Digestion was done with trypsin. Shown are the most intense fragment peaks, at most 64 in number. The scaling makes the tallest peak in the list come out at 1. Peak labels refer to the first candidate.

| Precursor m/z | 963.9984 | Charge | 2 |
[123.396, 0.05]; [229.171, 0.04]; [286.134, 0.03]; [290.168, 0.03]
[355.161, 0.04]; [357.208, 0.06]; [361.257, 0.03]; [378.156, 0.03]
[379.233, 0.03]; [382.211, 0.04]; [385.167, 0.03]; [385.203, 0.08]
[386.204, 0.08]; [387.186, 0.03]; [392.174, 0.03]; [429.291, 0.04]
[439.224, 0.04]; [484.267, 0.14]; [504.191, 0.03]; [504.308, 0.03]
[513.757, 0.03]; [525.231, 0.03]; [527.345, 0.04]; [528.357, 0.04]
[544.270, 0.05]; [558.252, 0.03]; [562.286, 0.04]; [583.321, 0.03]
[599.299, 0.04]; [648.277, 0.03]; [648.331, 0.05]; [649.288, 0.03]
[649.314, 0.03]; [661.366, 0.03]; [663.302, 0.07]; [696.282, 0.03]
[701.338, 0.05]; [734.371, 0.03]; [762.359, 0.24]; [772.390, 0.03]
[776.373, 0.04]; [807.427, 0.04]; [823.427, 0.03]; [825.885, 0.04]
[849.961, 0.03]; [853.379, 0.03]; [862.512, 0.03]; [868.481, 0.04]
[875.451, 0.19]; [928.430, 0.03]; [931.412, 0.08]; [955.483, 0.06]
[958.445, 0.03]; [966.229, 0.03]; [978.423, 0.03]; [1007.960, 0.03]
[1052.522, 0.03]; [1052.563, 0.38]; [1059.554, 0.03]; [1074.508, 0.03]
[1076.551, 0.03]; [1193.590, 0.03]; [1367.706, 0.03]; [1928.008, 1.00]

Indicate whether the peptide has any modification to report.
No, none to report.

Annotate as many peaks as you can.
527.345 (y5); 868.481 (y8); 1052.563 (y10); 583.321 (y11(2+)); 849.961 (y16(2+)); 286.134 (b3); 385.203 (b4); 484.267 (b5); 599.299 (b6); 762.359 (b7); 875.451 (b8); 1059.554 (b10); 357.208 (a4); 734.371 (a7); 955.483 (p-NH3(2+))

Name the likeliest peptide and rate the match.
LDGVVDYLPSPEDVPAIK (high, 99%)

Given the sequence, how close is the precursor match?
Theoretical m/z = 964.0066, thus error = -8.5 ppm.